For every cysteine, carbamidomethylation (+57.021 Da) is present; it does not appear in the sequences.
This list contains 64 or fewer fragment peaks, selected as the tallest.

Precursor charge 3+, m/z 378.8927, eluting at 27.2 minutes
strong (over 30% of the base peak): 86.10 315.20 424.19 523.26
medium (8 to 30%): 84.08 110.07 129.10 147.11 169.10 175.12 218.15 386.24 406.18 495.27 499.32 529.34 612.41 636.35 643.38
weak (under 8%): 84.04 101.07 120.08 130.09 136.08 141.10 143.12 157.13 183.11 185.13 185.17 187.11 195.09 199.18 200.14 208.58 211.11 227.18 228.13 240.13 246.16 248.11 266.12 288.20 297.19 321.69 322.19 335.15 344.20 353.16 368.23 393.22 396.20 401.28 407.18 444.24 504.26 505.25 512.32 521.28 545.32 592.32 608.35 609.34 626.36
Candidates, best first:
1. HGASAVLLAPAK | firm
PTMs: none; Elemental formula: C51H87N15O14; Theoretical neutral mass: 1133.6557 Da; Precursor mass error: +0.5 ppm; Share of listed intensity explained: 82%; Residues the ladder does not order: H1-G2
Peak annotations:
* 147.11 = y1
* 218.15 = y2
* 315.20 = y3
* 386.24 = y4
* 499.32 = y5
* 612.41 = y6
* 195.09 = b2
* 266.12 = b3
* 353.16 = b4
* 424.19 = b5
* 523.26 = b6
* 636.35 = b7
* 129.10 = y1-H2O
* 130.09 = y1-NH3
* 200.14 = y2-H2O
* 297.19 = y3-H2O
* 368.23 = y4-H2O
* 248.11 = b3-H2O
* 335.15 = b4-H2O
* 406.18 = b5-H2O
* 505.25 = b6-H2O
* 396.20 = a5
* 495.27 = a6
* 608.35 = a7
* 141.10 = internal AP-CO
* 157.13 = internal LA-CO
* 169.10 = internal AP
* 185.13 = internal LA
* 199.18 = internal LL-CO
* 227.18 = internal LL
* 240.13 = internal APA
* 84.08 = Imm-K-NH3
* 86.10 = Imm-L/I
* 110.07 = Imm-H

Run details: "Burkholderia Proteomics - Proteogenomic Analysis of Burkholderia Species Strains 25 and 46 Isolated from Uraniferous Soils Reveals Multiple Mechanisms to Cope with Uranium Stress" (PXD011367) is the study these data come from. The biological source of the sample is Burkholderia sp. H5.7(2011). The sample: strain: SRS-46; genome: SAMN08567954; material: cells; treatment: uranyl nitrate; dose: 1000 µM uranium; time: 1 day; medium: 4 M medium with 0.04% yeast extract. Proteolysis was carried out with trypsin. Data acquired on Q Exactive.